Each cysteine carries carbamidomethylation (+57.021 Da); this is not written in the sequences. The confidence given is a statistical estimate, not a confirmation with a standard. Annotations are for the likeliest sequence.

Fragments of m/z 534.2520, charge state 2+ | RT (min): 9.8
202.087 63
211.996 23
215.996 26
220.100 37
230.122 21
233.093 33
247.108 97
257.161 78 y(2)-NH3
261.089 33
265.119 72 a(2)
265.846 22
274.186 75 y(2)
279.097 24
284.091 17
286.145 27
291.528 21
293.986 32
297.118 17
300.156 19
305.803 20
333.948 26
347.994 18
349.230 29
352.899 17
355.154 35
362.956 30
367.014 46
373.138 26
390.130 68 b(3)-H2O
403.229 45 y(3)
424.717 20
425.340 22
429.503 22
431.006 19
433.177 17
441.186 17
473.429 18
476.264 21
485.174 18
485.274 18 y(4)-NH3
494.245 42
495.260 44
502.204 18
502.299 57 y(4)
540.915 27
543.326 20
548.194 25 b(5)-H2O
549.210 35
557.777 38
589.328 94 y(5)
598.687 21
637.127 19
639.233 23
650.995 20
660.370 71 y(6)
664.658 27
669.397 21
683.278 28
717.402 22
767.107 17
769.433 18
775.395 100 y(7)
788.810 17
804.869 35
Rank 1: EYDASVEVR [99%]
Precursor mass error: -3.4 ppm
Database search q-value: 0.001
From protein: CARDB domain-containing protein (VNG_1475C, Q9HPT8)

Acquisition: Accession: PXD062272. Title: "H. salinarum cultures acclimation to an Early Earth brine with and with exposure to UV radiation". In terms of species, the sample is from Halobacterium salinarum NRC-1. The proteins had been digested by trypsin. Spectrometer: maXis.